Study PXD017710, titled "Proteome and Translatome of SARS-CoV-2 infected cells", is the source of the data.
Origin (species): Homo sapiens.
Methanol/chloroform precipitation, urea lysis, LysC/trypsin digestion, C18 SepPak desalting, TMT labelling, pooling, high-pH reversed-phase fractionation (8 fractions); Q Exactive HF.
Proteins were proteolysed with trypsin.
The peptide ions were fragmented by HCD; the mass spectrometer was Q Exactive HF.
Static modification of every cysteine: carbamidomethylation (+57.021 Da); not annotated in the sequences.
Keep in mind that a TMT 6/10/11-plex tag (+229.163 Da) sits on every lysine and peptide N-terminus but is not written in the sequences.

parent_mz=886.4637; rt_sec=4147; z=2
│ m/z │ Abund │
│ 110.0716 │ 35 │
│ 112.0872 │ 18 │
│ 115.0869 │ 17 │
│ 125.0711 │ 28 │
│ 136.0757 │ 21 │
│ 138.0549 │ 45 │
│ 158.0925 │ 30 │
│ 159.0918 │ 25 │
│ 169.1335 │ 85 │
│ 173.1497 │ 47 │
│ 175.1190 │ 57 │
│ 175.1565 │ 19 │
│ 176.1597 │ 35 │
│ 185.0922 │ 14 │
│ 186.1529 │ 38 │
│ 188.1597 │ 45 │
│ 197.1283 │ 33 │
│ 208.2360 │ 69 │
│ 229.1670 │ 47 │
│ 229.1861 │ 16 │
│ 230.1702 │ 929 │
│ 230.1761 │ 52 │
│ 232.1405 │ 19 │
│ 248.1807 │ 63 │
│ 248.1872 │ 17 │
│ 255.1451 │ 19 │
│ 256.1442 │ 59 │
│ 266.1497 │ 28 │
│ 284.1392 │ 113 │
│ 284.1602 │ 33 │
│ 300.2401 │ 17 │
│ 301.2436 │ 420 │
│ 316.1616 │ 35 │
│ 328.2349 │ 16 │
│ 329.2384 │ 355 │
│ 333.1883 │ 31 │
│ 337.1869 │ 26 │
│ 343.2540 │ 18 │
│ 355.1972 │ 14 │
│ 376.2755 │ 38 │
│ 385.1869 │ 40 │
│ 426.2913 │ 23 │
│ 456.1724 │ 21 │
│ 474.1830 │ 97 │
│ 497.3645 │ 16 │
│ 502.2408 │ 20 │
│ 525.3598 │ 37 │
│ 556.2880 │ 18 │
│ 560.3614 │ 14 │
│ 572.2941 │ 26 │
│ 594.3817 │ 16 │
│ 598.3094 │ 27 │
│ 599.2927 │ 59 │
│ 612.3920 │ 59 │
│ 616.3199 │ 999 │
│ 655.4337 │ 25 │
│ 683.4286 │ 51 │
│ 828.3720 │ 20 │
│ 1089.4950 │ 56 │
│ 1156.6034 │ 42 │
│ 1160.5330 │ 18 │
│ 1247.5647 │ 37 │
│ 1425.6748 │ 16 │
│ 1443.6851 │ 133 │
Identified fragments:
  112.09 imm R-NH3
  158.09 y1-NH3+
  159.09 imm W
  169.13 int PV-CO
  175.12 y1+
  185.09 int PS
  197.13 int PV
  230.17 tag ion
  232.14 y2+
  256.14 int PW-CO
  266.15 int PVS-H2O
  284.14 int PW
  284.16 int PVS
  301.24 a1+
  316.16 y3-NH3+
  329.24 b1+
  333.19 y3+
  355.20 int PVSA
  385.19 int PWT
  426.29 b2+
  474.18 int PSSSD
  497.36 a3+
  502.24 y4-NH3+
  525.36 b3+
  594.38 b4-H2O+
  598.31 y5-H2O+
  599.29 y5-NH3+
  612.39 b4+
  616.32 y5+
  655.43 a5+
  683.43 b5+
  1089.50 y10+
  1156.60 b10+
  1160.53 y11+
  1247.56 y12+
  1425.67 y14-H2O+
  1443.69 y14+
Sequences that fit:
- VPVSAPSSSDPWTGR 99%
PTMs: only the fixed ones | Theoretical neutral mass: 1770.9104 Da | Mass error: +1.4 ppm | Bond coverage: 9 of 14 | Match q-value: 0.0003 | Protein match: E3 ubiquitin-protein ligase CBL (CBL, P22681)